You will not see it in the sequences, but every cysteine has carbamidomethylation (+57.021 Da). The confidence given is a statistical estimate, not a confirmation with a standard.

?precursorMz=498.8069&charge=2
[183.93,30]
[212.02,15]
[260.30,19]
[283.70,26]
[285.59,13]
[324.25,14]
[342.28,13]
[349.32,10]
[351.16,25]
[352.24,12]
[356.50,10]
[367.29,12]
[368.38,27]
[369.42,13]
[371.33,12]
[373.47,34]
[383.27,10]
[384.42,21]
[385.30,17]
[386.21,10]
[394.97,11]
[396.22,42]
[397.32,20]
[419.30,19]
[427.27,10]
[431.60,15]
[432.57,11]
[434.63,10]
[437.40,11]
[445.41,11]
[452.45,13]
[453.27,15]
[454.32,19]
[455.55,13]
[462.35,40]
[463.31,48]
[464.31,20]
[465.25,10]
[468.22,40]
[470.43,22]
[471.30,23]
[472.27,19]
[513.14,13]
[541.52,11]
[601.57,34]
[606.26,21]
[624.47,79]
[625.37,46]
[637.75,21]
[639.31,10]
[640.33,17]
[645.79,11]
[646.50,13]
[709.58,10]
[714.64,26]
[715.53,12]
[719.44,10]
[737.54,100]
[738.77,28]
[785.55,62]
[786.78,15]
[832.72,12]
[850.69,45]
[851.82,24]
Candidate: KMLGK(ac)LHK (fairly confident, 95%)
Modified residues: acetylation on K5
Elemental formula: C45H81N13O10S
Calculated mass: 995.5950 Da
Intensity explained: 21%
Annotated peaks:
[183.93,30] "?"
[212.02,15] "?"
[260.30,19] "b2"
[283.70,26] "?"
[285.59,13] "?"
[324.25,14] "?"
[342.28,13] "?"
[349.32,10] "?"
[351.16,25] "?"
[352.24,12] "?"
[356.50,10] "?"
[367.29,12] "?"
[368.38,27] "?"
[369.42,13] "?"
[371.33,12] "?"
[373.47,34] "b3"
[383.27,10] "?"
[384.42,21] "?"
[385.30,17] "?"
[386.21,10] "?"
[394.97,11] "?"
[396.22,42] "?"
[397.32,20] "?"
[419.30,19] "?"
[427.27,10] "?"
[431.60,15] "?"
[432.57,11] "?"
[434.63,10] "?"
[437.40,11] "?"
[445.41,11] "?"
[452.45,13] "?"
[453.27,15] "?"
[454.32,19] "?"
[455.55,13] "?"
[462.35,40] "?"
[463.31,48] "?"
[464.31,20] "?"
[465.25,10] "?"
[468.22,40] "?"
[470.43,22] "?"
[471.30,23] "?"
[472.27,19] "?"
[513.14,13] "?"
[541.52,11] "?"
[601.57,34] "?"
[606.26,21] "?"
[624.47,79] "y5"
[625.37,46] "?"
[637.75,21] "?"
[639.31,10] "?"
[640.33,17] "?"
[645.79,11] "?"
[646.50,13] "?"
[709.58,10] "?"
[714.64,26] "?"
[715.53,12] "?"
[719.44,10] "?"
[737.54,100] "y6"
[738.77,28] "?"
[785.55,62] "?"
[786.78,15] "?"
[832.72,12] "?"
[850.69,45] "b7"
[851.82,24] "b7+i"

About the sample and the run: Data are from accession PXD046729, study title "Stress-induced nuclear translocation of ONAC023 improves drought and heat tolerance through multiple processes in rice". The sample comes from Oryza sativa. Sample conditions: strain: Zhonghua 11 (japonica); material: seedlings; extract: anti-FLAG immunoprecipitation, in-gel trypsin digest. MS/MS acquired on LTQ Orbitrap Velos. Fragment m/z values are accurate only to about 0.5.